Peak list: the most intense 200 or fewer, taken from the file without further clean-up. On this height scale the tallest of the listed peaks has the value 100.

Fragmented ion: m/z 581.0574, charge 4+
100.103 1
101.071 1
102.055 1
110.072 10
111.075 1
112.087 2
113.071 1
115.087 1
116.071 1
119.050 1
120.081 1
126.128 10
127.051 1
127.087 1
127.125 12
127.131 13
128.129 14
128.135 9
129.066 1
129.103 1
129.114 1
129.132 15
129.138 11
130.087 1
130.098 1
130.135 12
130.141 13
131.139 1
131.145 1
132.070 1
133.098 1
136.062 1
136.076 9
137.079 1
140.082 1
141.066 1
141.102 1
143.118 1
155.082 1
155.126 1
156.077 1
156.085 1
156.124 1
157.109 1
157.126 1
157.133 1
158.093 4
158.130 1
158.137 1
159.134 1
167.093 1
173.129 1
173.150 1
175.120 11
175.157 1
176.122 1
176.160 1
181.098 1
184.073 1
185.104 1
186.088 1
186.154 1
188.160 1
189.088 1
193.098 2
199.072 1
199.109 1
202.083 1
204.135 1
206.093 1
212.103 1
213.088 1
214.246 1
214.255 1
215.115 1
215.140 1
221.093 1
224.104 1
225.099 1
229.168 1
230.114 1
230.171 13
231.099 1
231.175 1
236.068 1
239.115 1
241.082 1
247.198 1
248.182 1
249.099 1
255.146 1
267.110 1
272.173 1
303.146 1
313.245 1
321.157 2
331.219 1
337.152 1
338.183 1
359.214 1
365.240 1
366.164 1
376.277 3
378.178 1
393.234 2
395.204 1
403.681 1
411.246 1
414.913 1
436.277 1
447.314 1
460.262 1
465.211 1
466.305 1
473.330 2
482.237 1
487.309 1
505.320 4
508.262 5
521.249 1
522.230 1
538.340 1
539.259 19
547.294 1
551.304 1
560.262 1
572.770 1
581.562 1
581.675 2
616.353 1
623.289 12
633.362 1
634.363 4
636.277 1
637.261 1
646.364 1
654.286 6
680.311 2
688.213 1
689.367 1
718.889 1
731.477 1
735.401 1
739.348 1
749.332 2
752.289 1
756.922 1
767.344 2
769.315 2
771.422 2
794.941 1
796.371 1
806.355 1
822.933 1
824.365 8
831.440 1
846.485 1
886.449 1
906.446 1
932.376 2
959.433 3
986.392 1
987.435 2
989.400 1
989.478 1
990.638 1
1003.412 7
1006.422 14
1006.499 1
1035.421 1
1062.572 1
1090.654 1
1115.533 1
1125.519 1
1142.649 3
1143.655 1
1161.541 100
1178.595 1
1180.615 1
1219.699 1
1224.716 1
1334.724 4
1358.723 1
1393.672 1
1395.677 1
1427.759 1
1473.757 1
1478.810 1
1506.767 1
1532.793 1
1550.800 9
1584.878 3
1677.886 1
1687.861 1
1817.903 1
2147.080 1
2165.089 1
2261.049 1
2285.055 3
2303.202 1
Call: (+229.16)-ETSVSK(+229.16)EDTDHEEK(+229.16), probability 0.90
Formula: C89[13C]12H164N21[15N]3O37 | Calculated monoisotopic mass: 2320.2003 Da | Error: +0.1 ppm | Bonds covered: 12 of 13 | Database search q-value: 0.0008 | Protein match: PC4 and SFRS1-interacting protein (PSIP1, O75475) | Protein positions: 114-127 | Taxon: Homo sapiens | Measured neutral mass: 2320.200 Da
Peak labels:
ion	m/z
E immonium	102.055
H immonium	110.072
H immonium M+1	111.075
tag reporter	126.128
tag reporter	127.125
tag reporter	127.131
tag reporter	128.129
tag reporter	128.135
tag reporter	129.132
tag reporter	129.138
tag reporter	130.135
tag reporter	130.141
tag reporter	131.139
tag reporter	131.145
intact tag	230.171
intact tag M+1	231.175
a1	331.219
b1	359.214
y1	376.277
b2	460.262
y2-H2O	487.309
y2	505.320
b3	547.294
y3-H2O	616.353
y3	634.363
b4	646.364
y4	771.422
y5	886.449
b6	1090.654
b7	1219.699
b8	1334.724
b10-H2O	1532.793
b10	1550.800
b11	1687.861

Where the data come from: The sample comes from Homo sapiens. Recorded for this sample: strain: iPSC line with NKX2-1 GFP and SFTPC tdTomato reporters; material: iPSC-derived alveolar epithelial type 2 cells; genotype: doxycycline-inducible KRAS G12D in AAVS1; extract: whole proteome; tmt mix: doxycycline vs vehicle. Digestion: trypsin. Data were collected on Q Exactive HF-X. The software merged each recognised isotope cluster into one peak at charge 1.